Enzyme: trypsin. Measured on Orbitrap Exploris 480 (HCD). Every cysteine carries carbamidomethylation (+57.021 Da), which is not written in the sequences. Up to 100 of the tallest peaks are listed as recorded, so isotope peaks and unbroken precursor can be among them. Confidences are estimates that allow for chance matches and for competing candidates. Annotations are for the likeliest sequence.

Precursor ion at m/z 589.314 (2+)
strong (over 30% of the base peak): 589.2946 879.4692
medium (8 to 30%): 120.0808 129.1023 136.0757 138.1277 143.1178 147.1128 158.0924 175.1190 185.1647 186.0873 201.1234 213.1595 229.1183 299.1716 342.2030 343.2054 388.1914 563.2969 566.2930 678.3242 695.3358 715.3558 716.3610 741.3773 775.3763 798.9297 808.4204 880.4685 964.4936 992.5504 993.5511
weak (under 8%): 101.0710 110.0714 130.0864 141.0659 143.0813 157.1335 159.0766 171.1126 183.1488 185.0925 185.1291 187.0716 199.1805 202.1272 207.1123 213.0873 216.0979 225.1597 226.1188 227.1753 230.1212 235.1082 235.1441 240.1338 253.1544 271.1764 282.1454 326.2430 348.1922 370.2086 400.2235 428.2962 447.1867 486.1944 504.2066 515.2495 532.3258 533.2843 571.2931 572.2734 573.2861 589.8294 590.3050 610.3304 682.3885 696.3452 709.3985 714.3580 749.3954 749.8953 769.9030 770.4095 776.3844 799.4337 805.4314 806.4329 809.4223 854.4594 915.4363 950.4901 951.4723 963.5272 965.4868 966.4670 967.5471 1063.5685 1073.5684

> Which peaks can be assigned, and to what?
136.08: imm. Y
158.09: a2
175.12: y1
186.09: b2
271.18: a3
282.15: b3-NH3
299.17: b3
370.21: b4
566.29: y4
695.34: y5
696.35: y5 iso1
808.42: y6
809.42: y6 iso1
992.55: y8
993.55: y8 iso1
1063.57: y9

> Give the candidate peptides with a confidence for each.
NALALEYLDR
Certainty: 0.99

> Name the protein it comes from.
ABC transporter, ATP-binding protein (BT_2494, Q8A4V3, Bacteroides thetaiotaomicron), residues 118 to 127; it is shared, with other genes numbering 6.